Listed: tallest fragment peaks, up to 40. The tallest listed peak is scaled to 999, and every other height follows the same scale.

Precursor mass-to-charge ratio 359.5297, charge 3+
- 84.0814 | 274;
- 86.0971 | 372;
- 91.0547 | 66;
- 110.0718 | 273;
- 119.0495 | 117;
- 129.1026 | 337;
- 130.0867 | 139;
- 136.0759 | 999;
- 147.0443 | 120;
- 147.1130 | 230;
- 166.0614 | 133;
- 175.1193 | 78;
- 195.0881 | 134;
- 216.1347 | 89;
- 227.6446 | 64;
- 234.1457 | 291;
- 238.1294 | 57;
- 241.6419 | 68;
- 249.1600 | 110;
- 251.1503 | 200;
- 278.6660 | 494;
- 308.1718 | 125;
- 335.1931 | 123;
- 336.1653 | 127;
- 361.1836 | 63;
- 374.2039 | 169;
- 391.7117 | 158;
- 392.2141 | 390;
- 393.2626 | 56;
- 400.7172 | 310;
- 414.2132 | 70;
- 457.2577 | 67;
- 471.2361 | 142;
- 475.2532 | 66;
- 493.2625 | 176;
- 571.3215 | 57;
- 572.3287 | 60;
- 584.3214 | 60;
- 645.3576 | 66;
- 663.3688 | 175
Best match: YIHGLTGTSK, 0.99
PTMs: none
Molecular formula: C48H77N13O15
Calculated monoisotopic mass: 1075.5662 Da
Share of listed intensity explained: 79%
Bond coverage: 9 of 9
Organism: Segatella baroniae
Measured neutral mass: 1075.567 Da
Residues the ladder does not order: none
Marked peaks:
y1	147.1130
y2	234.1457
y3	335.1931
y4	392.2141
y5	493.2625
y7	663.3688
y8^2	400.7172
y9^2	457.2577
b3	414.2132
b4	471.2361
b5	584.3214
y1-18	129.1026
y1-17	130.0867
y2-18	216.1347
y4-18	374.2039
y5-18	475.2532
y5-18^2	238.1294
y7-18	645.3576
y8-18^2	391.7117
a2	249.1600
internal HG	195.0881
internal IH	251.1503
internal IHG	308.1718
imm. K-17	84.0814
imm. L/I	86.0971
imm. H	110.0718
imm. Y	136.0759

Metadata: Sampled organism(s): Segatella baroniae B14. Protein extraction, SDS-PAGE, in-gel tryptic digest, STAGE tips; nano-LC (C18, 110 min gradient) on Q Exactive HF-X, label-free quantification with MaxQuant. Sample conditions: strain: B14; material: cells; medium: M2-B. Proteins were subjected to digestion with trypsin. These are HCD spectra.